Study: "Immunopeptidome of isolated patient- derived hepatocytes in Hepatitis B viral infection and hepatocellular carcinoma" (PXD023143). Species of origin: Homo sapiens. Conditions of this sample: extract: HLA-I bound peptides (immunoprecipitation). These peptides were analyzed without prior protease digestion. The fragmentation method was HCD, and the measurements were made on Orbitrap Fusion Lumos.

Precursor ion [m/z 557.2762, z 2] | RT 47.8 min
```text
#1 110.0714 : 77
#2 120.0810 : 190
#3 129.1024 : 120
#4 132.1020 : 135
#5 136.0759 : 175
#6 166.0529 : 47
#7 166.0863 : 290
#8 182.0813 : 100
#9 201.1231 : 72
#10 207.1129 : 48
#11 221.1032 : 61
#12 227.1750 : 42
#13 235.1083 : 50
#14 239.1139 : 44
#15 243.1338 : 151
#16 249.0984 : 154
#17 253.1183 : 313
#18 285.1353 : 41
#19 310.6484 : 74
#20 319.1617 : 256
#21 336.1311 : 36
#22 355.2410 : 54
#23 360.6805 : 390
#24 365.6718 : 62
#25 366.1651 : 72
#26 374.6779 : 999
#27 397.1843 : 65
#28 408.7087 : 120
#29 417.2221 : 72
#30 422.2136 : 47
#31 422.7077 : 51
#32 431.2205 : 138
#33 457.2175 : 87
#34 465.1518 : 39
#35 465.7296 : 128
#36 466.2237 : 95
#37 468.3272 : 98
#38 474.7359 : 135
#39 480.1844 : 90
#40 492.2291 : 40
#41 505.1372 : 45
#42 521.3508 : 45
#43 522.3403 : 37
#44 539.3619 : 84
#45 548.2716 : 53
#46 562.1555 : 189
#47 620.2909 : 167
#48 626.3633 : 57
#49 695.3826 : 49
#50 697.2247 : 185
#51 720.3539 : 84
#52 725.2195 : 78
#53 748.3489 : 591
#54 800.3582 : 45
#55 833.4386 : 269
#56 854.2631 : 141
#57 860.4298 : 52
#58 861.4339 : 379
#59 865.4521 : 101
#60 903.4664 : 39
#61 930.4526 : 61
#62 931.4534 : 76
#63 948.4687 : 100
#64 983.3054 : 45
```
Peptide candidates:
- (pyro)-QHSRQQLSF (99%)
Mods: cyclisation to pyroglutamate on the N-terminus
Calculated mass: 1112.5363 Da
Error: +1.4 ppm
From protein: Nonsense-mediated mRNA decay factor SMG8 (SMG8, Q8ND04)
Organism: Homo sapiens
Precursor neutral mass: 1112.538 Da
Order not fixed by the main ion series: Q1-H2
Fragment ions:
166.0863 → y1
253.1183 → y2
865.4521 → y7
249.0984 → b2
336.1311 → b3
492.2291 → b4
620.2909 → b5
310.6484 → b5++
748.3489 → b6
374.6779 → b6++
861.4339 → b7
431.2205 → b7++
948.4687 → b8
474.7359 → b8++
235.1083 → y2-H2O
365.6718 → b6-H2O++
366.1651 → b6-NH3++
422.2136 → b7-H2O++
422.7077 → b7-NH3++
930.4526 → b8-H2O
465.7296 → b8-H2O++
466.2237 → b8-NH3++
221.1032 → a2
720.3539 → a6
833.4386 → a7
548.2716 → prec-H2O++
201.1231 → internal LS
110.0714 → imm. H
120.0810 → imm. F